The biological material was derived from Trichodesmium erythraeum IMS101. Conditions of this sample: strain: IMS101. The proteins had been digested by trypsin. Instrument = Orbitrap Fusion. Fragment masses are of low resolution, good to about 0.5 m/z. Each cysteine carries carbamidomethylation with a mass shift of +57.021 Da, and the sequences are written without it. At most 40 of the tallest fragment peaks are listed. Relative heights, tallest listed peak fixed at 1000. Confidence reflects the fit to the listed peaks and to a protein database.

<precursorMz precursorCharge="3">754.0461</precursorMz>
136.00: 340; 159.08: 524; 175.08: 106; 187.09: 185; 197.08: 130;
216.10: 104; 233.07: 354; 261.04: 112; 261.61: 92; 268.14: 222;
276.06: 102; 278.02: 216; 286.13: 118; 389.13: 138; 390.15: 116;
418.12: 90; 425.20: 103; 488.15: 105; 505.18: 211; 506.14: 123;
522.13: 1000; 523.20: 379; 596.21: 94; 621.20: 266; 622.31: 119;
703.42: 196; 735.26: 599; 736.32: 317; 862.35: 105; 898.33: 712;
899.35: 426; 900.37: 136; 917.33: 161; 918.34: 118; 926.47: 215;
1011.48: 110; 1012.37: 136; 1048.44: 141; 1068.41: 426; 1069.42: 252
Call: ITAINTSTDFQGLYNVPSYR
How sure: 99%
Backbone bonds with an ion: 10 of 19
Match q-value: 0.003
Protein match: Photosystem II extrinsic protein O (Tery_3917, Q10XS5)
Residues the ladder does not order: I1-A3, I4-D9, F10-Q11, S18-Y19
Peak labels:
- 136.00: imm(Y)
- 175.08: y1
- 187.09: a2
- 197.08: b2-18
- 261.61: y4^2
- 268.14: b3-18
- 286.13: b3
- 425.20: y3
- 505.18: y4-17
- 522.13: y4
- 523.20: y4+i
- 596.21: b6-18
- 621.20: y5
- 622.31: y5+i
- 735.26: y6
- 736.32: y6+i
- 898.33: y7
- 899.35: y7+i
- 917.33: b9
- 1011.48: y8
- 1068.41: y9
- 1069.42: y9+i